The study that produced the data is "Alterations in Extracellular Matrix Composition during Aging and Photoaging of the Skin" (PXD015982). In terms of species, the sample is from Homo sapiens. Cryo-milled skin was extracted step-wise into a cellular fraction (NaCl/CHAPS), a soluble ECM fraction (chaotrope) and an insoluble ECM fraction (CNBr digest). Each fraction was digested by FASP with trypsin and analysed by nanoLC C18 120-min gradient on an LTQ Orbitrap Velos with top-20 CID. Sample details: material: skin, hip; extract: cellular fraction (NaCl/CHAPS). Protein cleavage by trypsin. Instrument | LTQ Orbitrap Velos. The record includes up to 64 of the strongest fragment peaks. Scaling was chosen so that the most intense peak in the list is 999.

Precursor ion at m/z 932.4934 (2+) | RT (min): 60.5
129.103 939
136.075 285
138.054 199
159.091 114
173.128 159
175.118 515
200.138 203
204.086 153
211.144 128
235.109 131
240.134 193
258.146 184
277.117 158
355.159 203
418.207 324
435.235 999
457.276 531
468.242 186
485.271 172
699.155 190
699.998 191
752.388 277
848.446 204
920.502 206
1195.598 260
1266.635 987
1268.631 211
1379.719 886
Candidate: KENIIAFEEIIEPYR (90%)
PTMs: none
Calculated monoisotopic mass: 1862.9778 Da
Explained intensity: 64%
Cleavages seen: 6 of 14
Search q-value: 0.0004
Source protein: Solute carrier family 12 member 2 (SLC12A2, P55011)
Fragment annotation:
129.103 939 ?
136.075 285 imm Y
138.054 199 ?
159.091 114 ?
173.128 159 ?
175.118 515 y1
200.138 203 ?
204.086 153 ?
211.144 128 ?
235.109 131 ?
240.134 193 b2-H2O
258.146 184 b2
277.117 158 int. FE
355.159 203 b3-NH3
418.207 324 y3-NH3
435.235 999 y3
457.276 531 a4
468.242 186 b4-NH3
485.271 172 b4
699.155 190 ?
699.998 191 ?
752.388 277 ?
848.446 204 ?
920.502 206 ?
1195.598 260 y9
1266.635 987 y10
1268.631 211 ?
1379.719 886 y11